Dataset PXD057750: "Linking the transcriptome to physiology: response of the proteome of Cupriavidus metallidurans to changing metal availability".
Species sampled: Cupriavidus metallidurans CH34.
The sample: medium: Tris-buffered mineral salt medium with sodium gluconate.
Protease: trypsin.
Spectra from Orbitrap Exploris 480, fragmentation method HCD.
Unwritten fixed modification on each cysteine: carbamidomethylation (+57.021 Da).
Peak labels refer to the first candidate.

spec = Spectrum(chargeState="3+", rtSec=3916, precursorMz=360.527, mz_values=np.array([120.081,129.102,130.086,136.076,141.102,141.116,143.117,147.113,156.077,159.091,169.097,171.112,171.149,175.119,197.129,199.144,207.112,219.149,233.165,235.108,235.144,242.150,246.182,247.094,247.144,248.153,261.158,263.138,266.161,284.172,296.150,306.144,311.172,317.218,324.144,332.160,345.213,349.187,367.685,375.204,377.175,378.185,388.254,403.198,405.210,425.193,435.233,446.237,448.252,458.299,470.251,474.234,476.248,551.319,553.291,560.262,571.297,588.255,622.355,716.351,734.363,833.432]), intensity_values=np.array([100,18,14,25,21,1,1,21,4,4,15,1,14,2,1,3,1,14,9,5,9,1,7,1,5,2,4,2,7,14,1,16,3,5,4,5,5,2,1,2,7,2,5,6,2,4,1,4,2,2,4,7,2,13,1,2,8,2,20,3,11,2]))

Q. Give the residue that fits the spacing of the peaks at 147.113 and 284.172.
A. Gap: 137.059 | Match: histidine (H) | Residue mass: 137.059

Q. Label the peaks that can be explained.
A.
immonium F	120.08
y1-H2O+	129.10
y1-NH3+	130.09
immonium Y	136.08
y1+	147.11
immonium W	159.09
int VV-CO	171.15
int VV	199.14
a2+	219.15
int VY-CO	235.14
b2+	247.14
int VY	263.14
y2-H2O+	266.16
y2+	284.17
int WH-CO	296.15
int WH	324.14
y5++	367.69
int TWH	425.19
y3+	470.25
y4-H2O+	553.29
y4+	571.30
int YTWH	588.26
y5-H2O+	716.35
y5+	734.36
y6+	833.43

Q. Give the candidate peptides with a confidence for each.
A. FVVYTWHK
Assignment confidence: very strong
Next best: none

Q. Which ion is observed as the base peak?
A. The ion immonium F accounts for m/z 120.081: the immonium ion of phenylalanine.

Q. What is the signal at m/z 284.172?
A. The ion y2+ gives the peak at m/z 284.172; it corresponds to the last 2 residues (HK), charge 1+.

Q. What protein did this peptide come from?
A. Leucine/isoleucine/valine transporter subunit, periplasmic-binding component of ABC superfamily (livK1, Q1LKG9), residues 360 to 367.